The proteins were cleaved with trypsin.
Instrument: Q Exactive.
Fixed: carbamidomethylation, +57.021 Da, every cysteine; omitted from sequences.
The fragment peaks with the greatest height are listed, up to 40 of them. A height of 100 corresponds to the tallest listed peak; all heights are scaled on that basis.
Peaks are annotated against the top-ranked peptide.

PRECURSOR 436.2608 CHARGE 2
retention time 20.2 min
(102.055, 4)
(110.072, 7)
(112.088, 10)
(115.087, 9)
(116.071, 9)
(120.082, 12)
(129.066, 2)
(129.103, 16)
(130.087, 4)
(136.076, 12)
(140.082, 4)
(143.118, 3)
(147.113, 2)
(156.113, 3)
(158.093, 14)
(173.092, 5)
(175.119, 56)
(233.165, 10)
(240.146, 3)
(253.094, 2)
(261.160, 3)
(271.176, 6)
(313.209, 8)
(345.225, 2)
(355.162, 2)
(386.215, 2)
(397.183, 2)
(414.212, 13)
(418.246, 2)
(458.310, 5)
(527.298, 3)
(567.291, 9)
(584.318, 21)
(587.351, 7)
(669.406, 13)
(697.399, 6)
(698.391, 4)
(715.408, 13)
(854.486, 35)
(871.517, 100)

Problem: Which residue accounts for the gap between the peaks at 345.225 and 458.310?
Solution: Taking the difference yields 113.085, in agreement with leucine or isoleucine (L/I), residue mass 113.084.

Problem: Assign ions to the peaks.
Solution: 175.119 (y1 +R); 345.225 (y3 +GI); 458.310 (y4 +I); 587.351 (y5 +E); 715.408 (y6 +Q); 414.212 (b3 +RQE); 527.298 (b4 +I); 584.318 (b5 +G); 697.399 (b6 +I); 158.093 (y1-NH3); 271.176 (y2-NH3); 698.391 (y6-NH3); 397.183 (b3-NH3); 567.291 (b5-NH3); 386.215 (a3); 669.406 (a6); 871.517 (p); 102.055 (immonium E); 112.088 (immonium R-NH3)

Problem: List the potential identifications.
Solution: RQEIGIR
Est. probability: 0.99

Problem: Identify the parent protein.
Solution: Efflux ABC transporter, permease protein (FUT82_12185, A0A0B7GX42, Treponema phagedenis), residues 305 to 311; it is shared, with other genes numbering 2.

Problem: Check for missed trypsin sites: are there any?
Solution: Yes, 1; the enzyme did not cut after R1.